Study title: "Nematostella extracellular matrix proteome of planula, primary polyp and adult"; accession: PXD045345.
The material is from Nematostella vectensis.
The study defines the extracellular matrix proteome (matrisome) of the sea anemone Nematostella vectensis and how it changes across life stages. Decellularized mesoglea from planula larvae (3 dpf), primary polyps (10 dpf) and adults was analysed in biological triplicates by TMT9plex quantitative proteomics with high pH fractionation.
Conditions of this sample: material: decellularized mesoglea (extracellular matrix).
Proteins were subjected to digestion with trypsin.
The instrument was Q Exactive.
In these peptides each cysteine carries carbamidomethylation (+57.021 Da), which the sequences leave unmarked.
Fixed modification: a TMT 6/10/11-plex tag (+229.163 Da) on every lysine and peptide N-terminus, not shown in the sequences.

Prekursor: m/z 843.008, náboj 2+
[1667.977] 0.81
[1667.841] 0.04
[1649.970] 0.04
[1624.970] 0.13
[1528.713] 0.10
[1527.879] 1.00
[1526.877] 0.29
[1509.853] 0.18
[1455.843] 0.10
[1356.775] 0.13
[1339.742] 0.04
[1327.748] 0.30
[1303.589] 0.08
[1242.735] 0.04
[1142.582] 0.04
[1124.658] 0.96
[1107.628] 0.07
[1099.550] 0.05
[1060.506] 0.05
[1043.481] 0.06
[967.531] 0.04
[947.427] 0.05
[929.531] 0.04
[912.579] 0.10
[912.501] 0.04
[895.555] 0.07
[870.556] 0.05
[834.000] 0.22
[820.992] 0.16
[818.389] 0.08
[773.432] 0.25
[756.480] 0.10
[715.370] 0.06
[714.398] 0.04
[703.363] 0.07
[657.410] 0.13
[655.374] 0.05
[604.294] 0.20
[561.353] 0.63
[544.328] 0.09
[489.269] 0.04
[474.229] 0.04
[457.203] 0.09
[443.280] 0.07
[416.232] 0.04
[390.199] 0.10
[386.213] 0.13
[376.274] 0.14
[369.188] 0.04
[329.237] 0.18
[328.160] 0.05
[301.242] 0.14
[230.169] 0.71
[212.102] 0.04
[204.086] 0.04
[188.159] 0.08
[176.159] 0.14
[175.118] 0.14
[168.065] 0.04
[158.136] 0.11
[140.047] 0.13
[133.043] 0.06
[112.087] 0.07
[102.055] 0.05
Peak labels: 376.274 is y1, 561.353 is y3, 773.432 is y5, 929.531 is y6, 1242.735 is y9, 1356.775 is y10, 329.237 is b1, 443.280 is b2, 544.328 is b3, 657.410 is b4, 756.480 is b5, 912.579 is b6, 1124.658 is b8, 655.374 is b10(2+), 912.501 is y6-NH3, 1339.742 is y10-NH3, 895.555 is b6-NH3, 1107.628 is b8-NH3, 301.242 is a1, 834.000 is precursor-H2O(2+), 369.188 is RPD internal, 112.087 is imm. R-NH3, 230.169 is whole tag
Peptide call: VNTLVRPDGQK - 99%
Modified residues: only the fixed ones; Molecular formula: C68[13C]8H131N19[15N]2O21; Calculated monoisotopic mass: 1684.0037 Da; Explained intensity: 45%; Cleavages seen: 8 of 10; Source protein: Large ribosomal subunit protein uL23 N-terminal domain-containing protein (NEMVEDRAFT_v1g160446, A7RM97); Location: 122-132; Protein's organism: Nematostella vectensis; Stretches of unproven order: P7-D8, G9-Q10